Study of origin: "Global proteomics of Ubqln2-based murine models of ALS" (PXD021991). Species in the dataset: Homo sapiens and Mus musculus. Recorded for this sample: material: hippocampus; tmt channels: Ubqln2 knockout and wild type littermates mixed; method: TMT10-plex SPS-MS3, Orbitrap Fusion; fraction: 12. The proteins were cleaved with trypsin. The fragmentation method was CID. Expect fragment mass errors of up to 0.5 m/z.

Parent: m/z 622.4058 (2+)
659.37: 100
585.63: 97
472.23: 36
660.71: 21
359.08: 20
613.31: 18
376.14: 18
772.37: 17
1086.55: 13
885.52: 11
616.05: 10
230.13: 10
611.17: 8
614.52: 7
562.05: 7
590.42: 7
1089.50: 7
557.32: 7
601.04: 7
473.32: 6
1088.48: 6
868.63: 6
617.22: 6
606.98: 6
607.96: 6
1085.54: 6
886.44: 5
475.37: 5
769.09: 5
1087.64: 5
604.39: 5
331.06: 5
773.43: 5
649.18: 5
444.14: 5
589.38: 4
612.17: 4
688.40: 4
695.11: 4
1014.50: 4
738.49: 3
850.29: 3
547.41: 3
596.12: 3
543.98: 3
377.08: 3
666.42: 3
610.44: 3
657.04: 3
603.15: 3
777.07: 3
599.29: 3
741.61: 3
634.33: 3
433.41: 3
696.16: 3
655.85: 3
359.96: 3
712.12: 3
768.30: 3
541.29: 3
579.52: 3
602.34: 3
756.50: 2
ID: [TMT6plex]-ELLPSVK[TMT6plex] (weak); or [TMT6plex]-ELIPSVK[TMT6plex] (weak)
Neutral mass: 1242.797 Da
What each peak is, assuming the first:
331.06,a1
359.08,b1
359.96,b1 13C
376.14,y1
377.08,y1 13C
444.14,a2
472.23,b2
473.32,b2 13C
475.37,y2
557.32,a3
585.63,b3
613.31,precursor-H2O++
659.37,y4
772.37,y5
773.43,y5 13C
885.52,y6
886.44,y6 13C